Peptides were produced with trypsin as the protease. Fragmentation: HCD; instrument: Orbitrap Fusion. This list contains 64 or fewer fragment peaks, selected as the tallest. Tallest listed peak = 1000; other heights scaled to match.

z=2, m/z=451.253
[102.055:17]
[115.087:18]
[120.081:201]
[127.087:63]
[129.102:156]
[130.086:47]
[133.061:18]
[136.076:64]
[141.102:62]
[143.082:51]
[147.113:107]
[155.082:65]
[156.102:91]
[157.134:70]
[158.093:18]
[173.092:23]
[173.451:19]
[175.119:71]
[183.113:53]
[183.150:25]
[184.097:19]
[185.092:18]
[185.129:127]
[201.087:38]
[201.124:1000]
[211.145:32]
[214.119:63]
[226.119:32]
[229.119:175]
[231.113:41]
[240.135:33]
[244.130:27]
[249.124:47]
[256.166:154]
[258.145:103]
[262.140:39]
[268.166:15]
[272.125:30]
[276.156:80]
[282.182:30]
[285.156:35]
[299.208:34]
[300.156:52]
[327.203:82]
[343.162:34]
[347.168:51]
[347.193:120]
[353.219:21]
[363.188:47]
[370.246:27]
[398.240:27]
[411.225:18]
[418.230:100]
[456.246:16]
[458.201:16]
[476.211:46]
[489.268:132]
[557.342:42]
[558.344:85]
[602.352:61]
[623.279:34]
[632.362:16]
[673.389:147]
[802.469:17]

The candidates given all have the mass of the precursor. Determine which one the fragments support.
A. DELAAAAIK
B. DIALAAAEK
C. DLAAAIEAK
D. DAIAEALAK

Best fit: B
Match counts for b and y ions: 1 for A, 9 for B, 6 for C and 3 for D.

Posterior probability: 0.99
Explained peaks: 102.06 -> E immonium | 115.09 -> internal AA-CO | 129.10 -> y1-H2O | 130.09 -> y1-NH3 | 143.08 -> internal AA | 147.11 -> y1 | 157.13 -> internal IA-CO | 173.09 -> internal AE-CO | 185.13 -> internal IA | 201.09 -> internal AE | 201.12 -> a2 | 214.12 -> internal AAA | 229.12 -> b2 | 256.17 -> internal ALA | 258.15 -> y2-H2O | 272.13 -> internal AAE | 276.16 -> y2 | 300.16 -> b3 | 327.20 -> internal ALAA | 343.16 -> internal AAAE | 347.19 -> y3 | 418.23 -> y4 | 489.27 -> y5 | 602.35 -> y6 | 673.39 -> y7